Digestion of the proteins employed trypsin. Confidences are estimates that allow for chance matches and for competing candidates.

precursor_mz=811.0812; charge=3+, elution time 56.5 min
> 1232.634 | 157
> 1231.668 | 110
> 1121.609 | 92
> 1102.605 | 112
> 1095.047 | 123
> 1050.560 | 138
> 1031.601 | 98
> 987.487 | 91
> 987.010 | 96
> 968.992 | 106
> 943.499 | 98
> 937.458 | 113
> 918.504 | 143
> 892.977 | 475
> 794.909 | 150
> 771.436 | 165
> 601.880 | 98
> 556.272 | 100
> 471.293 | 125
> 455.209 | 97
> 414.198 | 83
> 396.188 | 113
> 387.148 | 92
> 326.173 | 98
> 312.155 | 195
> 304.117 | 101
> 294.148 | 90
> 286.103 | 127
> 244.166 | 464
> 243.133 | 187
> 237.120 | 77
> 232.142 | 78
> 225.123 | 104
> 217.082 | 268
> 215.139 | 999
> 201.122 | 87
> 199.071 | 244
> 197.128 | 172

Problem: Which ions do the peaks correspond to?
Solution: 244.166 (y2); 471.293 (y4); 771.436 (y7); 918.504 (y8); 1031.601 (y9); 1102.605 (y10); 1231.668 (y11); 794.909 (y14^2); 892.977 (y16^2); 943.499 (y17^2); 987.010 (y18^2); 1095.047 (y20^2); 243.133 (b2); 225.123 (b2-H2O); 312.155 (b3-H2O); 215.139 (a2); 197.128 (internal PV); 199.071 (internal SE-H2O); 201.122 (internal IS); 217.082 (internal SE); 326.173 (internal PVE)

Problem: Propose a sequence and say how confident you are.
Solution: EISESTPVEEVEALFKGDNLPK
Conf.: 99%

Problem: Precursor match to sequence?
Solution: Calculated m/z: 811.0795; error: +2.1 ppm.

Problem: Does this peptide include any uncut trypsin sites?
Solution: The missed-cleavage count is 1, with no cut after K16.